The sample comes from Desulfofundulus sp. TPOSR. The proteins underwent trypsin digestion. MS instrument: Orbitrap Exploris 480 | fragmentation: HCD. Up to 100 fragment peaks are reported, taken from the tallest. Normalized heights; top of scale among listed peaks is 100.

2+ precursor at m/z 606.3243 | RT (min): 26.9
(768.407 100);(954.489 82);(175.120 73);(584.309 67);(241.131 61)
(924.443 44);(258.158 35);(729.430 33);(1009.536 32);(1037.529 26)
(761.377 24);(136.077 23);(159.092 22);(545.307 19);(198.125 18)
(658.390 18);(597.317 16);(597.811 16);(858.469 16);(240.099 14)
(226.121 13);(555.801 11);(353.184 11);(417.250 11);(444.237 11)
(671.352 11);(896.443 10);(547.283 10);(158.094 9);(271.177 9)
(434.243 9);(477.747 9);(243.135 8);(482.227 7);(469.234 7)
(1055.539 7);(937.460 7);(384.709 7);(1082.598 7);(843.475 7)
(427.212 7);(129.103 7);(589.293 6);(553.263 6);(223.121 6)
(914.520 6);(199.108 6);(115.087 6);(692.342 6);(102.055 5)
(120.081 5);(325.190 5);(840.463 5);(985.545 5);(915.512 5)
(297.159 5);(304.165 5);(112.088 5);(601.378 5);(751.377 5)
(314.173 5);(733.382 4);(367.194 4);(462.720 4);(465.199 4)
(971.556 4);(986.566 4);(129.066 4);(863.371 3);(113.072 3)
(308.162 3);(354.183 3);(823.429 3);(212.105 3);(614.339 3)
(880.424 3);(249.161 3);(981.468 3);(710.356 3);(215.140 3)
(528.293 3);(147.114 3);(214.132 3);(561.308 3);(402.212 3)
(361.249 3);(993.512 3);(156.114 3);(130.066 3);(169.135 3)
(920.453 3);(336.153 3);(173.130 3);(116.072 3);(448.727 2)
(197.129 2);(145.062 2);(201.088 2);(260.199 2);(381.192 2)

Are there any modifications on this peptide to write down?
No.

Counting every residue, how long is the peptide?
The peptide has 9 residues.

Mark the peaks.
* 175.120 = y1
* 614.339 = y4
* 671.352 = y5
* 768.407 = y6
* 384.709 = y6 2+
* 954.489 = y7
* 477.747 = y7 2+
* 555.801 = y8 2+
* 258.158 = b2
* 444.237 = b3
* 761.377 = b6
* 381.192 = b6 2+
* 924.443 = b7
* 462.720 = b7 2+
* 1037.529 = b8
* 158.094 = y1-NH3
* 271.177 = y2-NH3
* 434.243 = y3-NH3
* 751.377 = y6-NH3
* 937.460 = y7-NH3
* 469.234 = y7-NH3 2+
* 547.283 = y8-NH3 2+
* 241.131 = b2-NH3
* 427.212 = b3-NH3
* 733.382 = a6
* 896.443 = a7
* 1009.536 = a8
* 597.317 = p-H2O 2+
* 597.811 = p-NH3 2+
* 112.088 = imm. R-NH3
* 136.077 = imm. Y
* 159.092 = imm. W

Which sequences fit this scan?
TRWPGYYIR
Assignment confidence: 0.99
Close rivals: n/a

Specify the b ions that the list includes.
b2, b3, b6, b7 and b8.

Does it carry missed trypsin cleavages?
1 found, after R2.

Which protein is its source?
Adenylyl-sulfate reductase subunit alpha (aprA, A0A6N7ITY8, Desulfofundulus thermobenzoicus), residues 582 to 590; the same sequence is also encoded elsewhere (other genes: 1).

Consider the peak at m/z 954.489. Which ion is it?
The ion observed at m/z 954.489 is y7. It represents the last 7 residues (WPGYYIR), charge 1+.